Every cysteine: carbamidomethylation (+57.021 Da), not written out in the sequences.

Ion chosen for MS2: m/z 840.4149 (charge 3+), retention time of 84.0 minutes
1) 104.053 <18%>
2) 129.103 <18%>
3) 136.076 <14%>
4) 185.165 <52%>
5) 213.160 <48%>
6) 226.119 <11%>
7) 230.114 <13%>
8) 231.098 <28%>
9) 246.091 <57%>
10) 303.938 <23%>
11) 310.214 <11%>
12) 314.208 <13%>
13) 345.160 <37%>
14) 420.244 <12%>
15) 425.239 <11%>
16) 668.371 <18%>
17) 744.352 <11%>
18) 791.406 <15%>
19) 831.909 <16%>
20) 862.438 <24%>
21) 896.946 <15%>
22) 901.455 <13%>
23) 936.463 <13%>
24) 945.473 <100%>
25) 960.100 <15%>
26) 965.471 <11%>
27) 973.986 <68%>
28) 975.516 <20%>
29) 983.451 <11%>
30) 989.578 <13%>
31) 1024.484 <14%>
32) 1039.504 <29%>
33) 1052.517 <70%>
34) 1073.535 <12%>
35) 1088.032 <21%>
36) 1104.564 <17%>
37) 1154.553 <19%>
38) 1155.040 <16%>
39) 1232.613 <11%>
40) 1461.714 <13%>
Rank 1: MNVAPACLPQKDWAESTLMTQK (confidence 0.60)
Fragment ions: 831.909 -> y14++, 1052.517 -> y18++, 1088.032 -> y19++, 246.091 -> b2+, 345.160 -> b3+, 129.103 -> y1-H2O+, 791.406 -> y7-NH3+, 104.053 -> immonium M
Probably co-isolated: VLTEMGPPYATQQELASFHSVSK, charge 3, m/z 840.75; its peaks: 213.160 -> b2+, 314.208 -> b3+, 420.244 -> y4+, 862.438 -> y8+, 1104.564 -> y10+

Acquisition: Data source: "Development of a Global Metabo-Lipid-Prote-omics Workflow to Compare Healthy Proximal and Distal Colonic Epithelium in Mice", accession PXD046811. Biological source: Mus musculus. Sample details: genotype: wild type; health: healthy. Peptides were produced with trypsin as the protease. Fragmentation: HCD; instrument: Q Exactive HF-X.